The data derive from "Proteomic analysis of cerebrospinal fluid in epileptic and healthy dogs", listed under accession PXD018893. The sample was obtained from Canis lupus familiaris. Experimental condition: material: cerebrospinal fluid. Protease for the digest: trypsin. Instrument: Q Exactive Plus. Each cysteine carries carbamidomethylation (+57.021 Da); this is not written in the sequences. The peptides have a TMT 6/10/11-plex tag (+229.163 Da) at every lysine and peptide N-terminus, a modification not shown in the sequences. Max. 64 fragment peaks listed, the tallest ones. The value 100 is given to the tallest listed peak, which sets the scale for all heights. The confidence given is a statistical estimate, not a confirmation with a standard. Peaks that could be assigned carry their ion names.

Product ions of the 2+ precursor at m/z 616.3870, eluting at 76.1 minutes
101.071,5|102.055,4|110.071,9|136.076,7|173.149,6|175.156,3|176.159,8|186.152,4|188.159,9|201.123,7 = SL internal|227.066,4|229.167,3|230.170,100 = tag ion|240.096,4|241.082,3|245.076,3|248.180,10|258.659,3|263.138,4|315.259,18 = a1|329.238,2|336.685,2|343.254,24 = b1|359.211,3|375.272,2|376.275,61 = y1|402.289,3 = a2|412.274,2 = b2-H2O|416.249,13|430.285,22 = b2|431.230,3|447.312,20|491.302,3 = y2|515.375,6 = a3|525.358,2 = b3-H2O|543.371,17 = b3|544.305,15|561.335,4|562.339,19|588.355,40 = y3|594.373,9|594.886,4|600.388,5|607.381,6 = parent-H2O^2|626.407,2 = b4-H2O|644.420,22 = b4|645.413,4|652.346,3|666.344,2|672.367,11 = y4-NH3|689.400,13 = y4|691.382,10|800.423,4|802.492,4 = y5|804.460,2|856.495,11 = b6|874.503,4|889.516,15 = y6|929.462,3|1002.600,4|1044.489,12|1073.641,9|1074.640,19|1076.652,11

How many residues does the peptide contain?
Peptide length = 7 residues.

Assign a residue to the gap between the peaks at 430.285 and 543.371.
Delta = 113.086; match: leucine or isoleucine (L/I) (residue mass 113.084).

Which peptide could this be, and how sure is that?
* LSLTPDK, probability 99%

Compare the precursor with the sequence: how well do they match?
m/z (calc) = 616.3867; error = +0.4 ppm.